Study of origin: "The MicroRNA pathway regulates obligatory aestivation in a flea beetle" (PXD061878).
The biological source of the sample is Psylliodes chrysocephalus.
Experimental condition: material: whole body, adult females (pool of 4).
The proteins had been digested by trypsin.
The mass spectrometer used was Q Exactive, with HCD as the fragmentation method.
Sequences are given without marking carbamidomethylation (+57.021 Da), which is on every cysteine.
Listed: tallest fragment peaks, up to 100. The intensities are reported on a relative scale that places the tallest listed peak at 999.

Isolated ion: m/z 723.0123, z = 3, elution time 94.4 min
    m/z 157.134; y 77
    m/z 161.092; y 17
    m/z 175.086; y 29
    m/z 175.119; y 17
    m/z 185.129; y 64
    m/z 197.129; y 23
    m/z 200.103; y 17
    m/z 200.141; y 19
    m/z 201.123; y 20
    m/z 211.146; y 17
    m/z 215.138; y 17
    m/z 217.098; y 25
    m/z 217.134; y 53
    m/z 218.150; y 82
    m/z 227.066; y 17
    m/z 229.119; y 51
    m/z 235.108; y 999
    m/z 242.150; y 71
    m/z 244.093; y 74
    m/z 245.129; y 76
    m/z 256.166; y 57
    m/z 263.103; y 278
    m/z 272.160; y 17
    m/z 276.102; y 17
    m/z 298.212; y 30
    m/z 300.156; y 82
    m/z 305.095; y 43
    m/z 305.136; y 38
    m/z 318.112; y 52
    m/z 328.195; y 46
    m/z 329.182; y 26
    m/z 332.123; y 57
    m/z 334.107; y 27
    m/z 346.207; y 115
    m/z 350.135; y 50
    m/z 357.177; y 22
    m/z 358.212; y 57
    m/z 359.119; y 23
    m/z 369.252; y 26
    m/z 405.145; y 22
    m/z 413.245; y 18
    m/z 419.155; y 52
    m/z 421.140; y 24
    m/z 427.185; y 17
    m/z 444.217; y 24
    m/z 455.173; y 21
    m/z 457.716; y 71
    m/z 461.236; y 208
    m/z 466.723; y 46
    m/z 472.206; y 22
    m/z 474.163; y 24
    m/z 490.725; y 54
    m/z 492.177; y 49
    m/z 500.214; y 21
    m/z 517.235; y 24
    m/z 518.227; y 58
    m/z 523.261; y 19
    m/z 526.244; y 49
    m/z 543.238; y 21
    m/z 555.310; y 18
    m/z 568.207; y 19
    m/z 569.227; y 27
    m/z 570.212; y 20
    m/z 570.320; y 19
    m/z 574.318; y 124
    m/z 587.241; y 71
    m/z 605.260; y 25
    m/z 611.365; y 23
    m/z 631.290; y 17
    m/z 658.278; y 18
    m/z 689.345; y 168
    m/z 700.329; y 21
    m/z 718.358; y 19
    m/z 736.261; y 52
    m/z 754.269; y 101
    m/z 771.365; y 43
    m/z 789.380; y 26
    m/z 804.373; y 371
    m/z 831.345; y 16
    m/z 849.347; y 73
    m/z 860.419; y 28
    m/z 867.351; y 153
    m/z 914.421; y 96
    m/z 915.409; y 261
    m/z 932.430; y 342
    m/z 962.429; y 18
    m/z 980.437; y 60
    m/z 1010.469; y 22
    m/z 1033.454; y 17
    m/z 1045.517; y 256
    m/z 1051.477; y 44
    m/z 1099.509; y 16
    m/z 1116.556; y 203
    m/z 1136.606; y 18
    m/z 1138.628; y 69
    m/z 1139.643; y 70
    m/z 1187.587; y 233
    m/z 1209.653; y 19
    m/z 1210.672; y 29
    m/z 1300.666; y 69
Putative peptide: DFSSMDALIAAIQDDIDQAK (almost certain, 99%)
PTMs: none
Elemental formula: C92H147N23O35S
Precursor error: +0.0 ppm
Observed mass: 2166.015 Da
Order not fixed by the main ion series: D1-F2, S4-M5, D6-A7, A19-K20
Annotation:
218.150	y2
346.207	y3
461.236	y4
574.318	y5
689.345	y6
804.373	y7
932.430	y8
466.723	y8(2+)
1045.517	y9
523.261	y9(2+)
1116.556	y10
1187.587	y11
1300.666	y12
263.103	b2
350.135	b3
568.207	b5
754.269	b7
867.351	b8
980.437	b9
1051.477	b10
200.141	y2-H2O
201.123	y2-NH3
328.195	y3-H2O
329.182	y3-NH3
914.421	y8-H2O
915.409	y8-NH3
457.716	y8-H2O(2+)
332.123	b3-H2O
419.155	b4-H2O
736.261	b7-H2O
849.347	b8-H2O
962.429	b9-H2O
1033.454	b10-H2O
235.108	a2
157.134	int AL-CO
185.129	int AL
200.103	int QA
229.119	int DI
242.150	int IQ
244.093	int QD
256.166	int IAA
298.212	int ALI
300.156	int DAL
318.112	int MDA
334.107	int SMD
357.177	int IQD
359.119	int QDD
369.252	int ALIA
405.145	int SMDA
421.140	int SSMD
472.206	int IQDD